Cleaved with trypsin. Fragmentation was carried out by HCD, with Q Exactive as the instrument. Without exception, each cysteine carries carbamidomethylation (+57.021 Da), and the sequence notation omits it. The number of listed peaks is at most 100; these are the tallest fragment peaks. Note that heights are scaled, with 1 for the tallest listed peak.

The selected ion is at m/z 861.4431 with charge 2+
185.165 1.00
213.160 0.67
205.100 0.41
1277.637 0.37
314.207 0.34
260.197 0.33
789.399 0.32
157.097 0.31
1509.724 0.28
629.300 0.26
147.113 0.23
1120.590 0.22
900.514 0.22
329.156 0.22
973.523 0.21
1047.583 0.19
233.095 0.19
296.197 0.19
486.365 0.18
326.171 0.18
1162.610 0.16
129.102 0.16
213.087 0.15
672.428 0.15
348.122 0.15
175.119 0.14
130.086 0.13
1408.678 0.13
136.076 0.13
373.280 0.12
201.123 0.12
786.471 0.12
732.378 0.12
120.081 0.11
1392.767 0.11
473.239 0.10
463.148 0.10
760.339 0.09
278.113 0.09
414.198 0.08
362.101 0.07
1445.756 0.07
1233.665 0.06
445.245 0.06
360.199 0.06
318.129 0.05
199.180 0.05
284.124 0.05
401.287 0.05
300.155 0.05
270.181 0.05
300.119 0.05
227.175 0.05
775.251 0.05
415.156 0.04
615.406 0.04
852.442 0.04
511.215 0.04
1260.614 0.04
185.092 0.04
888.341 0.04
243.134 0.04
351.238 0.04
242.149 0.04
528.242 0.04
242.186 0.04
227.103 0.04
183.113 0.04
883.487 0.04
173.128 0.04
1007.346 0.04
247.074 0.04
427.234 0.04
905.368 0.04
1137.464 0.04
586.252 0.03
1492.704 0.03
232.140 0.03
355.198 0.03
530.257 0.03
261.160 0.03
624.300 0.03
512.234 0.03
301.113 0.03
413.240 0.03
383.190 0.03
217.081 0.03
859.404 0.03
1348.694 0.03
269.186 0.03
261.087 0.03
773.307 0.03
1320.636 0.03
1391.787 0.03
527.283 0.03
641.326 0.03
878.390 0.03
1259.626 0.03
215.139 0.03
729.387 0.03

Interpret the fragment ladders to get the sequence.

At charge 2+, a precursor m/z of 861.4431 gives a neutral mass of 1720.872 Da.

In the y series, reading runs from the C-terminus and begins at water plus a proton (19.018):
y1 147.113: +128.095 = K
y2 260.197: +113.084 = L/I
y3 373.280: +113.083 = L/I
y4 486.365: +113.085 = L/I
y5 615.406: +129.041 = E
y6 672.428: +57.022 = G
y7 786.471: +114.043 = N
y8 900.514: +114.043 = N
y9 1047.583: +147.069 = F
y10 1162.610: +115.027 = D
y11 1277.637: +115.027 = D
y12 1408.678: +131.041 = M
y13 1509.724: +101.046 = T
From the final y ion to the full peptide (MH+): 212.15 = a gap, perhaps L/I + V

The b ions, taken from the N-terminus, build up from a proton (1.007):
b2 213.160: +212.153 = a gap, perhaps L/I + V
b3 314.207: +101.047 = T
b4 445.245: +131.038 = M

So far the sequence reads (212.153 Da)TMDDFNNGELLLK, with masses in place of the unread parts. L = Leu or Ile.

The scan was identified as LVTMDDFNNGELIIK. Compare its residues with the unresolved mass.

212.153 = LV (calculated 212.152)
Total: 1720.871 Da calculated, 1720.872 Da from the precursor.

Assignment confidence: 0.99
What each peak is: a2 185.165 | b2 213.160 | internal-TM-CO 205.100 | y11 1277.637 | b3 314.207 | y2 260.197 | y13 1509.724 | y1 147.113 | y8 900.514 | y9 1047.583 | internal-TM 233.095 | b3-H2O 296.197 | y4 486.365 | y10 1162.610 | y1-H2O 129.102 | y6 672.428 | internal-TMD 348.122 | y1-NH3 130.086 | y12 1408.678 | y3 373.280 | internal-VT 201.123 | y7 786.471 | immonium F 120.081 | internal-TMDD 463.148 | internal-NGEL 414.198 | internal-MDD 362.101 | b4 445.245 | internal-LI-CO 199.180 | internal-GEL 300.155 | internal-LI 227.175 | internal-NNGE 415.156 | y5 615.406 | precursor-H2O++ 852.442 | y11-NH3 1260.614 | internal-EL 243.134 | y2-H2O 242.186 | internal-VT-H2O 183.113 | y8-NH3 883.487 | internal-VT-CO 173.128 | internal-MD 247.074 | b4-H2O 427.234 | y13-NH3 1492.704 | internal-NGE 301.113 | internal-GELI 413.240 | y11-H2O 1259.626 | internal-EL-CO 215.139